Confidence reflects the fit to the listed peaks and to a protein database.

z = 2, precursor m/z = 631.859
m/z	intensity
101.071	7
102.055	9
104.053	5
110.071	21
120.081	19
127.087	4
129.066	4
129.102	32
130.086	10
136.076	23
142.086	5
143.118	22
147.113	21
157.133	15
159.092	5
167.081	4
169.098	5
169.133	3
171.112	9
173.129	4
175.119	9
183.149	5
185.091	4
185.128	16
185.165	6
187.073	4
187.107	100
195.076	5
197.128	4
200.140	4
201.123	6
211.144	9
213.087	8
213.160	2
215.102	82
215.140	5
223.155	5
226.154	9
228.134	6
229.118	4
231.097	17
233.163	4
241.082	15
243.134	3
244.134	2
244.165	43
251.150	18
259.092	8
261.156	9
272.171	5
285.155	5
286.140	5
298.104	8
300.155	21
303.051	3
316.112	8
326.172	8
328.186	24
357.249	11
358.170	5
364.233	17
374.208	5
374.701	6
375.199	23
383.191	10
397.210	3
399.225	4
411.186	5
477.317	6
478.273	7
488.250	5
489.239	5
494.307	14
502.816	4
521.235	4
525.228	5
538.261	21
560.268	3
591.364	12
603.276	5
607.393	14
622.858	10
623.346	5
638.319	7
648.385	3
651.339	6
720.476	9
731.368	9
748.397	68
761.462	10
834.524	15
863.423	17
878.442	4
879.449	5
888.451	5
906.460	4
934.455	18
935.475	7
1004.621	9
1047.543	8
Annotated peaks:
  102.055 a1
  110.071 imm(H)
  129.102 y1-H2O
  130.086 y1-NH3
  147.113 y1
  226.154 y2-H2O
  231.097 a2
  241.082 b2-H2O
  244.165 y2
  259.092 b2
  285.155 internal GLN
  298.104 b3-H2O
  300.155 internal EGL
  316.112 b3
  357.249 y3
  364.233 internal IIH
  411.186 b4-H2O
  477.317 internal IIHL
  478.273 internal NIIH
  494.307 y4
  502.816 y9²⁺
  525.228 b5-H2O
  607.393 y5
  622.858 precursor-H2O²⁺
  623.346 precursor-NH3²⁺
  638.319 b6-H2O
  720.476 y6
  834.524 y7
  888.451 b8-H2O
  906.460 b8
  1004.621 y9
Candidate: EEGLNIIHLPK (confidence 0.99)
Mods: none; Elemental formula: C57H95N15O17; Intensity explained: 33%; Backbone bonds with an ion: 9 of 10; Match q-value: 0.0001; Precursor neutral mass: 1261.703 Da
Further peaks fit a co-eluting peptide: DVLADPIYNNK, 2+, precursor 631.32. Ions: b2 215.102, y2 261.156, b3 328.186, y3 375.199, b4 399.225, y4 538.261, y6 748.397, y7 863.423, y8 934.455, y9 1047.543

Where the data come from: Conditions of this sample: organism: human gut metagenome; material: feces; clinical group: healthy; extract: protein fraction from sequential DNA/RNA/protein extraction, in-gel tryptic digest. The protease here was trypsin. Mass spectrometer used: Q Exactive HF.